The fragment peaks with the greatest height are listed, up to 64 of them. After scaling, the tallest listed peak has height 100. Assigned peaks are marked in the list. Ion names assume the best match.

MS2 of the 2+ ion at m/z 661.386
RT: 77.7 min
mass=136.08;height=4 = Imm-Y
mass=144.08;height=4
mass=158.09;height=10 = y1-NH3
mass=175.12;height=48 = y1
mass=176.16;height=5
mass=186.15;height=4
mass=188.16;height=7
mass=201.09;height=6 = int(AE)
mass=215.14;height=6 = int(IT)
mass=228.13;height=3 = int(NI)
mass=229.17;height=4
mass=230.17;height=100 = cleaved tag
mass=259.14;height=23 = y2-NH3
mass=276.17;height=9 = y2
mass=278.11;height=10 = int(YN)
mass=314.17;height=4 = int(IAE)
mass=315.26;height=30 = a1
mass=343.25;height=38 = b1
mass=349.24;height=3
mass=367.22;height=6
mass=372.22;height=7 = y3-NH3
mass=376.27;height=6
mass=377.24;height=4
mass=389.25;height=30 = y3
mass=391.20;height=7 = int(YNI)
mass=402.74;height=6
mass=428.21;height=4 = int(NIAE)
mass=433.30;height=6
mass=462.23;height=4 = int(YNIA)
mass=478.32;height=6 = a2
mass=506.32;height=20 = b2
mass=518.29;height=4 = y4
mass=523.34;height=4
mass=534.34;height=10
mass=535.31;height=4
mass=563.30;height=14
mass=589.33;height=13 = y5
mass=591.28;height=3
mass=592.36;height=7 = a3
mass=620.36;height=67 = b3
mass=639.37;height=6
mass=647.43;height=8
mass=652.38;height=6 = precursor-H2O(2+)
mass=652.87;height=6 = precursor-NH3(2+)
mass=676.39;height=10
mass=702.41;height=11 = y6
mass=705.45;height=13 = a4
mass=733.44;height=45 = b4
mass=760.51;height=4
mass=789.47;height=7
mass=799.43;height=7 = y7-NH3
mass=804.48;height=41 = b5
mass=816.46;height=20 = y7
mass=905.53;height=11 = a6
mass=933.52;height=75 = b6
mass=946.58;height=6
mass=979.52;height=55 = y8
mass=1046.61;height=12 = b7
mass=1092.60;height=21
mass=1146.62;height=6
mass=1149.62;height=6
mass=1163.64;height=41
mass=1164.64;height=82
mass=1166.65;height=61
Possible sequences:
- (tmt)-LYNIAEITR [very high]
Mods: a TMT 6/10/11-plex tag on the N-terminus | Calculated monoisotopic mass: 1320.7604 Da | Matched intensity: 69% | Cleavages seen: 8 of 8 | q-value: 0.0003 | Measured neutral mass: 1320.757 Da | Residues the ladder does not order: none
Probable second peptide in the scan: (tmt)-FGEIITGK(tmt) (2+, m/z 661.91): y1 376.27, y2 433.30, y3 534.34, b3 563.30, y4 647.43, b4 676.39, y5 760.51, b5 789.47, y7 946.58

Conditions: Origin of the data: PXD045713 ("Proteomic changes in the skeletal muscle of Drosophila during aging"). The sample originates from Drosophila melanogaster. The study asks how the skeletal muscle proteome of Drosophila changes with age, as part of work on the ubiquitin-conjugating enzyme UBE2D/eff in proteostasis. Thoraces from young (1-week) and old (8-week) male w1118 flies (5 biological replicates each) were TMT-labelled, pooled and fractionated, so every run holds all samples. Sample conditions: run type: fraction series; strain: w1118; material: thorax (skeletal muscle), male; mixed conditions: age 1 week and 8 weeks; fraction: 4. Cleaved with trypsin. Acquired on Orbitrap Fusion with HCD.